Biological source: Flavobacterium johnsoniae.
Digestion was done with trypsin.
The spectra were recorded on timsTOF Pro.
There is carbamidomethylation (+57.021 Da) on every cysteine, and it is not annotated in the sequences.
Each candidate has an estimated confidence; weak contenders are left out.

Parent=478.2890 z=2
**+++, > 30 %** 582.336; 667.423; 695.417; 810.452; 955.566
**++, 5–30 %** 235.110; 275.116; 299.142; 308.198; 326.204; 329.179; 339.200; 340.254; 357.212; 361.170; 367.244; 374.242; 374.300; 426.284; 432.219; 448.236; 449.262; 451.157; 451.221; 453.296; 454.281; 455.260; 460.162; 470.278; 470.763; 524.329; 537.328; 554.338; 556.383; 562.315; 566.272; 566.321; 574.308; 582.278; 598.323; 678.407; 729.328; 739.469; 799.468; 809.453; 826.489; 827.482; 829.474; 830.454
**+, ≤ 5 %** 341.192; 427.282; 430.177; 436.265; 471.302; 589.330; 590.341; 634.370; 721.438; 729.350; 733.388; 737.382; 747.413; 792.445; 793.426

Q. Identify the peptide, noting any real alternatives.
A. RPISQLNK
Certainty: 99%
Other contenders: none

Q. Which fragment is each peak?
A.
* 329.179 = int(ISQ)
* 357.212 = y3-NH3
* 367.244 = b3
* 374.242 = y3
* 426.284 = a4
* 436.265 = b4-H2O
* 454.281 = b4
* 554.338 = a5
* 582.336 = b5
* 589.330 = y5
* 667.423 = a6
* 695.417 = b6
* 792.445 = b7-NH3
* 799.468 = y7
* 809.453 = b7
* 955.566 = prec